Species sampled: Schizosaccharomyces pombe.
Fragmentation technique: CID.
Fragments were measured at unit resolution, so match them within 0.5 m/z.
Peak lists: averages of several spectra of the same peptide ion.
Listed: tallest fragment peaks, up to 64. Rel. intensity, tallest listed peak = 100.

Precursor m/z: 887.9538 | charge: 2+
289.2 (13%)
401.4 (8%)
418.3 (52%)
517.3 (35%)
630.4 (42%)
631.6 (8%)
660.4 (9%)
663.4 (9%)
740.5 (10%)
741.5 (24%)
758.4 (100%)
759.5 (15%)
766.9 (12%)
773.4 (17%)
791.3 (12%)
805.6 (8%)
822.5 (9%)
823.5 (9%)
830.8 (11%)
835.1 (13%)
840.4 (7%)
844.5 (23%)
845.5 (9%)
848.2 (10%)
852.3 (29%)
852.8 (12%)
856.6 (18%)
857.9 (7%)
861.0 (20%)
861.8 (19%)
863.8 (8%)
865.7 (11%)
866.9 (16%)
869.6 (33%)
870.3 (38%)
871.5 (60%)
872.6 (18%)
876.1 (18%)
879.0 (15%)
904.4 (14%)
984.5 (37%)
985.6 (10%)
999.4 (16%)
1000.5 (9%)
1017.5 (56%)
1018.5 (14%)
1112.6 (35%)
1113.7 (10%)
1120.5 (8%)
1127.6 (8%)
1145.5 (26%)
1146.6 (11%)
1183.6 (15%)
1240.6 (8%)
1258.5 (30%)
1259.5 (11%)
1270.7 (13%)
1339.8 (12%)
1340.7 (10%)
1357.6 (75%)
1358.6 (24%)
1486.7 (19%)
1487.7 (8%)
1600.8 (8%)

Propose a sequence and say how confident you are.
LEM(+15.99)DSAQLIQLVENR (99%)

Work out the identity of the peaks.
289.2: y2 | 418.3: y3 | 517.3: y4 | 630.4: y5 | 631.6: y5 13C | 758.4: y6 | 759.5: y6 13C | 766.9: y13(2+) | 791.3: b7 | 822.5: y14-18(2+) | 871.5: y7 | 872.6: y7 13C | 879.0: precursor-18(2+) | 904.4: b8 | 984.5: y8 | 985.6: y8 13C | 999.4: b9-18 | 1000.5: b9-18 13C | 1017.5: b9 | 1018.5: b9 13C | 1112.6: y9 | 1113.7: y9 13C | 1127.6: b10-18 | 1145.5: b10 | 1146.6: b10 13C | 1183.6: y10 | 1240.6: b11-18 | 1258.5: b11 | 1259.5: b11 13C | 1270.7: y11 | 1357.6: b12 | 1358.6: b12 13C | 1486.7: b13 | 1487.7: b13 13C | 1600.8: b14